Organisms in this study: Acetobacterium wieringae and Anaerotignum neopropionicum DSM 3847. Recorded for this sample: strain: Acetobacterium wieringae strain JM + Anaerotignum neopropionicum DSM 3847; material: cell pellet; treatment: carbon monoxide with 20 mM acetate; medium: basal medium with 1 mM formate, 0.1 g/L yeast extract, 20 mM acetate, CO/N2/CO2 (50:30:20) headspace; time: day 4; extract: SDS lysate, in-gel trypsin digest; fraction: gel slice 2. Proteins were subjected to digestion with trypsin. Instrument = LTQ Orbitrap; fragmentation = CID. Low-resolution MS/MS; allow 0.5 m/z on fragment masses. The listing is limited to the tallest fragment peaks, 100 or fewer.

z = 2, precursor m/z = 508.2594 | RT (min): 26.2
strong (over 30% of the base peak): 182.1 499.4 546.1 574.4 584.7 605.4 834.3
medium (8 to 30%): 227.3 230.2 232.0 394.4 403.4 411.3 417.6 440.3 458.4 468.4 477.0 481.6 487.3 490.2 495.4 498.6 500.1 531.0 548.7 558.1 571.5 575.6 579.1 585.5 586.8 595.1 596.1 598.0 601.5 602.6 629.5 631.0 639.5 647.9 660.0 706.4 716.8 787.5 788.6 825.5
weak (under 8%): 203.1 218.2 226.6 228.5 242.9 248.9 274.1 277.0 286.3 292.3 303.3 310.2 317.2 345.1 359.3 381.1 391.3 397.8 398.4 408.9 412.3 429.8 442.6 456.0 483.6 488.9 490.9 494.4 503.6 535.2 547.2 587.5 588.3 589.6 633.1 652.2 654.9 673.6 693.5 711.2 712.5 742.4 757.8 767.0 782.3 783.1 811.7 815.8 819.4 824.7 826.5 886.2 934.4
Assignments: y1 (182.1); y2 (310.2); y3 (411.3); b2 (230.2); b4 (458.4); b5 (605.4); b6 (706.4); b7 (834.3); b4-H2O (440.3); a3 (317.2); p-H2O++ (499.4); y3 13C (412.3)
Call: KTDLFTQY
Certainty: 0.98
Modified residues: none | Elemental formula: C47H70N10O15 | Share of listed intensity explained: 29% | Bond coverage: 5 of 7 | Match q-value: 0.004 | Protein match: 3-oxoacyl-[acyl-carrier-protein] synthase 2 (fabF, A0A1F2PDR8) | Precursor neutral mass: 1014.504 Da | Residues the ladder does not order: K1-T2, D3-L4